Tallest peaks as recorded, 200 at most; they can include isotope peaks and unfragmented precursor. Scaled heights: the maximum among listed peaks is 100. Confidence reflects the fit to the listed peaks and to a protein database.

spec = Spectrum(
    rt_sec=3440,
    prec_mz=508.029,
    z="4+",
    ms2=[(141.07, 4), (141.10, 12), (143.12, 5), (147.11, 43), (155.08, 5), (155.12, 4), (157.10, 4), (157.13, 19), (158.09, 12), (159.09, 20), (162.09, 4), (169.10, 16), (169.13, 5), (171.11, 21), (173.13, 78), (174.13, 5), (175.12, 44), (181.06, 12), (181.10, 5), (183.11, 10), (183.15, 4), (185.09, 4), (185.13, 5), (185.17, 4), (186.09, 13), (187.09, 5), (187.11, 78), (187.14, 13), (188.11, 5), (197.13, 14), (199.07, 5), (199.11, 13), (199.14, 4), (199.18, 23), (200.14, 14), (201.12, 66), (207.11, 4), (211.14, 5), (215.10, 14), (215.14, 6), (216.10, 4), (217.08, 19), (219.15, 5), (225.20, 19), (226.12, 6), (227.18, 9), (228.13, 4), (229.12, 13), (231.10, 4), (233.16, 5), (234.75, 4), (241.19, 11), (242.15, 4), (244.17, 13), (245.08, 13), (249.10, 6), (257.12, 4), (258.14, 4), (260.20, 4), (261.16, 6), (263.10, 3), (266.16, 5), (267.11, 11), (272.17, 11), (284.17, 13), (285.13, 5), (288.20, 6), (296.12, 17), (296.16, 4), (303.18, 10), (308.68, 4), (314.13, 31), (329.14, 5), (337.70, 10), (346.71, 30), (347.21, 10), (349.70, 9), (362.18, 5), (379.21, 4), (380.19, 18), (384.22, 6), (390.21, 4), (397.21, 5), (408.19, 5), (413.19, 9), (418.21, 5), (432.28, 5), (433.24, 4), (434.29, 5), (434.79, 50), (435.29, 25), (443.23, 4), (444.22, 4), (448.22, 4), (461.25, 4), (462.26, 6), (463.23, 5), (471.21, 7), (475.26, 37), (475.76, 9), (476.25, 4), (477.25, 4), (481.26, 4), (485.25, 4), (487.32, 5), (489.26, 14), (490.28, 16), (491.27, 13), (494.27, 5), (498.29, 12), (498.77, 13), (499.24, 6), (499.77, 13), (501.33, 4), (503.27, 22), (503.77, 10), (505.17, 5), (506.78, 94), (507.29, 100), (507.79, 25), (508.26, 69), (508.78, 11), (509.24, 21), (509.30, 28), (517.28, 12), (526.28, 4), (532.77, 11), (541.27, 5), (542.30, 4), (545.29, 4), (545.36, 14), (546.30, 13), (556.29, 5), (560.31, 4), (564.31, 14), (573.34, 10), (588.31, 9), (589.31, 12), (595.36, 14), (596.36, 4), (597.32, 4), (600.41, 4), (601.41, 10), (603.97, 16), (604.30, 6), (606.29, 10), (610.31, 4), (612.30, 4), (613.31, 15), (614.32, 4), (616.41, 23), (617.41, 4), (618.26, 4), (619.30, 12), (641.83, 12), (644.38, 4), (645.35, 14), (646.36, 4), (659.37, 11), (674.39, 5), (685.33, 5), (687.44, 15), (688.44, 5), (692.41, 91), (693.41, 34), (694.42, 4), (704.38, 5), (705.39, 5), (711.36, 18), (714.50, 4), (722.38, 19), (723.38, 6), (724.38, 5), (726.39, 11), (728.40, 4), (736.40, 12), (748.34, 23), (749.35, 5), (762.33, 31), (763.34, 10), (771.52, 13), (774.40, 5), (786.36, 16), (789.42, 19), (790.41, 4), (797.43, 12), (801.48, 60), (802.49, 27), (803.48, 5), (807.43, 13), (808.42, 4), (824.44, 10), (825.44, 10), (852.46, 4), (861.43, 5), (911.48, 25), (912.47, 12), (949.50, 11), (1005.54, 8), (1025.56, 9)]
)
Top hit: SIFHQLANLPTDPPTIHK
How sure: firm, 99%
Calculated monoisotopic mass: 2028.0793 Da; Matched intensity: 25%; Backbone bonds with an ion: 11 of 17; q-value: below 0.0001; Organism: Homo sapiens; Neutral mass: 2028.087 Da; Order taken from the database: S1-I2, F3-H4, P10-D12, P14-I16
Peaks accounted for:
m/z 147.11: y1
m/z 173.13: a2
m/z 174.13: a2 isotope
m/z 183.11: b2-H2O
m/z 201.12: b2
m/z 266.16: y2-H2O
m/z 284.17: y2
m/z 296.12: int(PTD-H2O)
m/z 296.16: int(PPT)
m/z 314.13: int(PTD)
m/z 337.70: y6-H2O++
m/z 346.71: y6++
m/z 347.21: y6++ isotope
m/z 379.21: int(HQL)
m/z 390.21: b7-H2O++
m/z 413.19: int(FHQ)
m/z 485.25: b4
m/z 494.27: y9-H2O++
m/z 503.27: y9++
m/z 503.77: y9++ isotope
m/z 526.28: int(IFHQ)
m/z 546.30: int(PPTIH)
m/z 595.36: y5
m/z 596.36: y5 isotope
m/z 613.31: b5
m/z 614.32: b5 isotope
m/z 674.39: y6-H2O
m/z 692.41: y6
m/z 693.41: y6 isotope
m/z 694.42: y6 2nd isotope
m/z 726.39: b6
m/z 789.42: y7-H2O
m/z 797.43: b7
m/z 911.48: b8
m/z 912.47: b8 isotope
m/z 1005.54: y9

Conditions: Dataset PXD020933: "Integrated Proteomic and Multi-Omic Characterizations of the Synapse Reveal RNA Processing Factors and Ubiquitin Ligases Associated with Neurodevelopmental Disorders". Organisms in this study: Homo sapiens and Mus musculus. Conditions of this sample: strain: hiPSC-derived induced neurons; material: induced neurons; time: 3 weeks; extract: postsynaptic density fraction. The proteins were cleaved with trypsin. How were the spectra acquired? On Q Exactive, using HCD.